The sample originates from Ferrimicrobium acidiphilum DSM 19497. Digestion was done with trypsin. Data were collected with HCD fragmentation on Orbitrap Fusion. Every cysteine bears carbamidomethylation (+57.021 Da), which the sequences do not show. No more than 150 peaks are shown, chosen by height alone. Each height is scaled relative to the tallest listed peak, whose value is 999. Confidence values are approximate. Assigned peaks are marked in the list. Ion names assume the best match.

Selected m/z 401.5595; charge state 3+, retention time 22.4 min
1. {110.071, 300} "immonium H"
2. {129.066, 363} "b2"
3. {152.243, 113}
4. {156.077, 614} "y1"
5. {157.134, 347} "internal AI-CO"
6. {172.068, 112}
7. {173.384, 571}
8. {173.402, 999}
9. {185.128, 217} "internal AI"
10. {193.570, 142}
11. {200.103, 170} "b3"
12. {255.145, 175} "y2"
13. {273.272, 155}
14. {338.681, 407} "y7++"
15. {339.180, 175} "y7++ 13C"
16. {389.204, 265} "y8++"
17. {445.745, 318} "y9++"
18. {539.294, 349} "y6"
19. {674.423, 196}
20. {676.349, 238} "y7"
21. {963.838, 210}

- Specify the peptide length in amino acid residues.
  It has 13 residues.

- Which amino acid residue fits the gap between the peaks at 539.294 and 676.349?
  That is a gap of 137.055, so it matches histidine (H) (residue mass 137.059).

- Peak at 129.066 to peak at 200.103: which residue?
  A difference of 71.037 is observed; it matches alanine (A), residue mass 71.037.

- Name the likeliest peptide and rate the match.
  1. GAAILTHGAGVVH [firm]

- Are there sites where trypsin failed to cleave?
  No, none.

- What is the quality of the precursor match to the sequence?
  The calculated m/z comes out at 401.5595, for an error of -0.1 ppm.